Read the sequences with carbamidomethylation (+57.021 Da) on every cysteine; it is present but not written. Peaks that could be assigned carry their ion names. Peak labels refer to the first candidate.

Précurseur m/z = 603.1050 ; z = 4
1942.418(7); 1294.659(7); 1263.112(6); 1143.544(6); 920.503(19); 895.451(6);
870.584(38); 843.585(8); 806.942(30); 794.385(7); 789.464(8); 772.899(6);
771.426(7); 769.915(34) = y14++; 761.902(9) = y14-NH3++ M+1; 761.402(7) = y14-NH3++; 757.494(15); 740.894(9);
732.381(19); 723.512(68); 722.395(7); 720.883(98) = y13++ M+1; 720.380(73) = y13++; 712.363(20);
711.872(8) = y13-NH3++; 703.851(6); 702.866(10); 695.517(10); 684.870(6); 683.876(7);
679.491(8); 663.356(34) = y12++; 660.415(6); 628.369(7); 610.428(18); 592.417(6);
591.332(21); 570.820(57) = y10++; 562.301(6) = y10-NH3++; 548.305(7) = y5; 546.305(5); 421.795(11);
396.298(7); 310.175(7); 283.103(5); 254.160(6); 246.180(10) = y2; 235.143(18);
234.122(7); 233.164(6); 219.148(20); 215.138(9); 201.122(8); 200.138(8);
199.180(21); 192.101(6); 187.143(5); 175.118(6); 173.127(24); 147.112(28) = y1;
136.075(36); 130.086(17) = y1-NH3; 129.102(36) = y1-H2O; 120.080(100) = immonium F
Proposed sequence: [Acetyl]-ILKLTLFVNGQPRPLESSQVK (90%)
Modifications: acetylation on the N-terminus
Matched intensity: 46%
Cleavages seen: 7 of 20
Protein match: Protein TFG (TFG, Q92734)
Taxon: Homo sapiens
Order not fixed by the main ion series: I1-F7, G10-Q11, P12-E16, S17-Q19

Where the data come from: The sample originates from Homo sapiens. The digestion used trypsin. These are HCD spectra.